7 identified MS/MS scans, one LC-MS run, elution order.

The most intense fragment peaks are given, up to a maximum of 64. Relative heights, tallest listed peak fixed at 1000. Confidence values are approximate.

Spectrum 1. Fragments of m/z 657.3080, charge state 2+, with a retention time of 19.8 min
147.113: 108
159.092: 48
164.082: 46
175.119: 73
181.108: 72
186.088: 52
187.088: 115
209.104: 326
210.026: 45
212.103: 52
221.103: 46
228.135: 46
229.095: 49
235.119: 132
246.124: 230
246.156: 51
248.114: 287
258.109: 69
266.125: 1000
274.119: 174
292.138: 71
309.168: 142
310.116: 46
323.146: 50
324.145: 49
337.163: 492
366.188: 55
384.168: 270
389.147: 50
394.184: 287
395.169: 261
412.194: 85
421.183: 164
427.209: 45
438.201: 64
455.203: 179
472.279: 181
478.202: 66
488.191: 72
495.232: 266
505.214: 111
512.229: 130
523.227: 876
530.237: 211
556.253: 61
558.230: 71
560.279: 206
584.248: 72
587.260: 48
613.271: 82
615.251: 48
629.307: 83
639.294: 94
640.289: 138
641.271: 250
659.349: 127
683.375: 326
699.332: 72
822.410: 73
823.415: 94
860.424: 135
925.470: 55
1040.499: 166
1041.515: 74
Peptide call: SWDNQPNPEVK
How sure: highly likely
Explained intensity: 14%
Peaks accounted for:
- 147.113: y1
- 159.092: Imm-W
- 246.124: a2
- 274.119: b2
- 389.147: b3
- 472.279: y4
- 683.375: y6
- 925.470: y8
- 1040.499: y9

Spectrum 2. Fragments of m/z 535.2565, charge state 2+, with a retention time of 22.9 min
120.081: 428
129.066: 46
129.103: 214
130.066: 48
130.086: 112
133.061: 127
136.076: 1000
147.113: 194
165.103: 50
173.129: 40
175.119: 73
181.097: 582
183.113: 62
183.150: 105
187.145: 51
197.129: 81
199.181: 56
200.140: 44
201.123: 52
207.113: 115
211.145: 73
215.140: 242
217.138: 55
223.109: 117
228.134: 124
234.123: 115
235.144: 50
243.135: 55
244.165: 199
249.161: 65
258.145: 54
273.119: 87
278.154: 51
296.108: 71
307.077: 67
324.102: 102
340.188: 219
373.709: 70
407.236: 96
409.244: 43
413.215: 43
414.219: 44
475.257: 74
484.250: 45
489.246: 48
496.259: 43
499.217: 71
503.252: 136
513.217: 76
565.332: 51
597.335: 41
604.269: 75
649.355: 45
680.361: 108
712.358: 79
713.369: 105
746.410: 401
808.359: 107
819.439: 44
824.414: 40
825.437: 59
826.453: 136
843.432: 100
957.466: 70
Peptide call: YC[Carbamidomethyl]PIEYPK
How sure: almost certain
Explained intensity: 37%
Peaks accounted for:
- 129.103: y1-H2O
- 130.086: y1-NH3
- 136.076: Imm-Y
- 147.113: y1
- 244.165: y2
- 296.108: a2
- 324.102: b2
- 340.188: int PIE
- 373.709: y6++
- 503.252: int PIEY
- 649.355: y5
- 746.410: y6

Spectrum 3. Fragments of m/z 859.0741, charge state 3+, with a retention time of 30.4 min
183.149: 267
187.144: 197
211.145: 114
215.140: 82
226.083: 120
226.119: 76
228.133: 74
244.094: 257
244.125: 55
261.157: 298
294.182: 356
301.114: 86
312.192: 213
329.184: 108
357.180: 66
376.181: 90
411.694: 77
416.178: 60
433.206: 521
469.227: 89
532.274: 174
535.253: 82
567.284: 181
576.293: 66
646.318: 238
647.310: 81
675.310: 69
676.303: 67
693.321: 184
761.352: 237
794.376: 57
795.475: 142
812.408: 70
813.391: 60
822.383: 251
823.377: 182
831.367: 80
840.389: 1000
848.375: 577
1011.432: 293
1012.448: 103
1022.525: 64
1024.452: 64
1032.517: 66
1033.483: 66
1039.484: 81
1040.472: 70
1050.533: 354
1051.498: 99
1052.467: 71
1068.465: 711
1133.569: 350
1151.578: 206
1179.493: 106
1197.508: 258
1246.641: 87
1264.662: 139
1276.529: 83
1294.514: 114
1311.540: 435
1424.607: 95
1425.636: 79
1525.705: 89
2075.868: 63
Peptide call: KNEYGTFPITINEGYSDNVGDNK
How sure: almost certain
Explained intensity: 84%
Peaks accounted for:
- 183.149: int PI-CO
- 187.144: int IT-CO
- 211.145: int PI
- 215.140: int IT
- 226.083: int NE-H2O
- 226.119: b2-NH3
- 228.133: int IN
- 244.094: int NE
- 261.157: y2
- 294.182: int PIT-H2O
- 301.114: int NEG
- 312.192: int PIT
- 329.184: int TIN
- 357.180: int INE
- 376.181: y3
- 411.694: b7-H2O++
- 416.178: y4-NH3
- 433.206: y4
- 469.227: b8++
- 532.274: y5
- 535.253: b4
- 567.284: b10-H2O++
- 576.293: b10++
- 646.318: y6
- 675.310: b6-H2O
- 676.303: b6-NH3
- 693.321: b6
- 761.352: y7
- 822.383: b7-H2O
- 840.389: b7
- 848.375: y8
- 1011.432: y9
- 1032.517: b9-H2O
- 1050.533: b9
- 1068.465: y10
- 1133.569: b10-H2O
- 1151.578: b10
- 1179.493: y11-H2O
- 1197.508: y11
- 1246.641: b11-H2O
- 1264.662: b11
- 1294.514: y12-NH3
- 1311.540: y12

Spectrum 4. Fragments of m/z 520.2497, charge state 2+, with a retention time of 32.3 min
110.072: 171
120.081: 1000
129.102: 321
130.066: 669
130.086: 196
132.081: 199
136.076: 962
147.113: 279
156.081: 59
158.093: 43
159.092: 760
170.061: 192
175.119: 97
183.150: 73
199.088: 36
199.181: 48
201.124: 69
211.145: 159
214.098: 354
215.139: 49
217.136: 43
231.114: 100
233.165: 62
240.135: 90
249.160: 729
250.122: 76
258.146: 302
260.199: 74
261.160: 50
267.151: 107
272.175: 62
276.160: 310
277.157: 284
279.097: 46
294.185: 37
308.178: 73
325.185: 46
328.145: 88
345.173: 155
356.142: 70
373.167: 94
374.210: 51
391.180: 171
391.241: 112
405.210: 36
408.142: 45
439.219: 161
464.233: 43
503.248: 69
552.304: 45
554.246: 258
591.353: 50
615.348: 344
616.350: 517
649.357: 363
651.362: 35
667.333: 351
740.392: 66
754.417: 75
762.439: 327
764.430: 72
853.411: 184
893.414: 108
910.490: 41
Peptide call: WWLYDEK
How sure: almost certain
Explained intensity: 34%
Peaks accounted for:
- 129.102: y1-H2O
- 130.086: y1-NH3
- 136.076: Imm-Y
- 147.113: y1
- 159.092: Imm-W
- 258.146: y2-H2O
- 345.173: a2
- 373.167: b2
- 391.180: y3
- 408.142: int YDE
- 554.246: y4
- 667.333: y5
- 853.411: y6
Likely co-fragmented peptide: YILPLYEK/2 at m/z 519.80, with b2 277.157, y3 439.219, y4 552.304, y5 649.357, y6 762.439

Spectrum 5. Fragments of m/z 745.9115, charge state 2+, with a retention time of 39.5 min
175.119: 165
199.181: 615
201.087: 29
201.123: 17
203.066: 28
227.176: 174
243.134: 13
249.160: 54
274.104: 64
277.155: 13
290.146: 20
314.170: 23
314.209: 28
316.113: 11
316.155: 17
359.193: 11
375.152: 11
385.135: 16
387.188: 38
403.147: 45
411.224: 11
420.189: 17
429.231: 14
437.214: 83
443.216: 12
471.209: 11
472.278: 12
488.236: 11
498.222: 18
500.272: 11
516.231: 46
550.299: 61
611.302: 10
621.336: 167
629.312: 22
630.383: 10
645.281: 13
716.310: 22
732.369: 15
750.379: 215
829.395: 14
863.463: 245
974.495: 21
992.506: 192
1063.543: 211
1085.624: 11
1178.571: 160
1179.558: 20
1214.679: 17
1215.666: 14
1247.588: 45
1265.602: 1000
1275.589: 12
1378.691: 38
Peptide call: YIENELVQILEK
How sure: highly likely
Explained intensity: 2%
Peaks accounted for:
- 249.160: a2
- 277.155: b2
- 630.383: y5
- 1085.624: y9
- 1215.666: b10
Likely co-fragmented peptide: LISDAELEAIFDR/2 at m/z 746.39, with y1 175.119, b2 227.176, y2 290.146, b3 314.209, y3 437.214, b5 500.272, y4 550.299, y5 621.336, b6 629.312, y6 750.379, y7 863.463, y8 992.506, y9 1063.543, y10 1178.571, y11 1265.602, y12 1378.691

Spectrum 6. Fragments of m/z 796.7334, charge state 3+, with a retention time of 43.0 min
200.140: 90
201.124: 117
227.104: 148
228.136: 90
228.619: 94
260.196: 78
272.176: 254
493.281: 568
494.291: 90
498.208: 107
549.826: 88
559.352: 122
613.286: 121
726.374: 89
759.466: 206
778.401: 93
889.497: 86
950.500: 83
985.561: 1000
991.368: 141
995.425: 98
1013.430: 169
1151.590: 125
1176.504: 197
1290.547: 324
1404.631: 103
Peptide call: WIGSHESDTYNLPESLADLLK
How sure: highly likely
Explained intensity: 78%
Peaks accounted for:
- 200.140: int NL-CO
- 201.124: int SL
- 227.104: int PE
- 228.136: int NL
- 260.196: y2
- 272.176: a2
- 493.281: y9++
- 549.826: y10++
- 559.352: y5
- 613.286: int PESLAD
- 759.466: y7
- 985.561: y9
- 995.425: b9-H2O
- 1013.430: b9
- 1176.504: b10
- 1290.547: b11

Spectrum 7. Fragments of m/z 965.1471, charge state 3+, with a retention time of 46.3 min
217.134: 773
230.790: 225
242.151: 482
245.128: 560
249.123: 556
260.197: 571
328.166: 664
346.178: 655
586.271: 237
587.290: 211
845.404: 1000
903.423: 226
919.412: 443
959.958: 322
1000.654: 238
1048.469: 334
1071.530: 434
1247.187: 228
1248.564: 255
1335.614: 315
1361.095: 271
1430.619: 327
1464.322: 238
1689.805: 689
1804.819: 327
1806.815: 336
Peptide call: EFPFTIQIIDPSGLSSLEHYEDDLK
How sure: highly likely
Explained intensity: 68%
Peaks accounted for:
- 217.134: int FP-CO
- 242.151: int IQ
- 245.128: int FP
- 249.123: a2
- 260.197: y2
- 346.178: a3
- 845.404: y15++
- 919.412: y7
- 1048.469: y8
- 1071.530: y19-NH3++
- 1248.564: y10
- 1335.614: y11
- 1689.805: y15
- 1804.819: y16

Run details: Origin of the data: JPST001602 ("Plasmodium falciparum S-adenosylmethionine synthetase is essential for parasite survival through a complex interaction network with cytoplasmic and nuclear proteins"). Proteins were subjected to digestion with trypsin. The experiment used HCD for fragmentation.